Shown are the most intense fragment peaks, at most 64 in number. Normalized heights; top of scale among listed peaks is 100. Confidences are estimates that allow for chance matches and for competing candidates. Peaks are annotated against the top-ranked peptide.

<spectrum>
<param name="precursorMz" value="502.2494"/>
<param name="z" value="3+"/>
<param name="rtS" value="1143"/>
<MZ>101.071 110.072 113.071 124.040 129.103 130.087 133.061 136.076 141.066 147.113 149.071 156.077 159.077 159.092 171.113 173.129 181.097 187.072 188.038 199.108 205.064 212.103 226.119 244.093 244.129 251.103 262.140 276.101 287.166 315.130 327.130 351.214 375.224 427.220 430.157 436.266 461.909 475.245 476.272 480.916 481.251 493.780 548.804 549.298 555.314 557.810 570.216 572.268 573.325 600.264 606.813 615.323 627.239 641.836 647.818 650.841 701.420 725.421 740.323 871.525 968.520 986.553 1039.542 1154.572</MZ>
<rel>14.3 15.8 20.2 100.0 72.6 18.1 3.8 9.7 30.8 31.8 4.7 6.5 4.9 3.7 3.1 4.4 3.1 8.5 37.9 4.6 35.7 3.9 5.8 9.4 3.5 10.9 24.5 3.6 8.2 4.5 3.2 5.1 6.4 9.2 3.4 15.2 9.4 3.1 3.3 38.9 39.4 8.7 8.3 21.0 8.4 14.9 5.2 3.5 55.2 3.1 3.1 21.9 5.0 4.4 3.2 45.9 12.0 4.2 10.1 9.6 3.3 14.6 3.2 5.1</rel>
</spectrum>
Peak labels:
147.113	y1 +K
262.140	y2 +D
375.224	y3 +I
476.272	y4 +T
573.325	y5 +P
287.166	y5^2
701.420	y6 +K
351.214	y6^2
871.525	y8 +GL
436.266	y8^2
986.553	y9 +D
493.780	y9^2
557.810	y10^2 +Q
615.323	y11^2 +D
650.841	y12^2 +A
205.064	b2 +GM[Oxidation]
276.101	b3 +A
129.103	y1-H2O
130.087	y1-NH3
244.129	y2-H2O
555.314	y5-H2O
548.804	y10-H2O^2
549.298	y10-NH3^2
606.813	y11-NH3^2
641.836	y12-H2O^2
141.066	b2-CH4SO
212.103	b3-CH4SO
327.130	b4-CH4SO
570.216	b6-CH4SO
627.239	b7-CH4SO
740.323	b8-CH4SO
480.916	precursor-CH4SO^3
159.077	int. AD-CO
171.113	int. GL
181.097	int. PT-H2O
187.072	int. AD
199.108	int. PT
244.093	int. DQ
315.130	int. ADQ
427.220	int. PTID
430.157	int. ADQD
101.071	imm. Q
481.251	precursor-CH4SO^3 isotope
Putative peptide: GM[Oxidation]ADQDGLKPTIDK
Match probability: 99%
Mods: oxidation on M2 | Chemical formula: C62H105N17O24S | Calculated monoisotopic mass: 1503.7239 Da | Precursor error: +1.6 ppm | Protein: Inter-alpha-trypsin inhibitor heavy chain H1 (ITIH1, P19827) | Taxon: Homo sapiens | Observed mass: 1503.726 Da

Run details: Sample species: Homo sapiens. Protease: trypsin. Ions fragmented via HCD.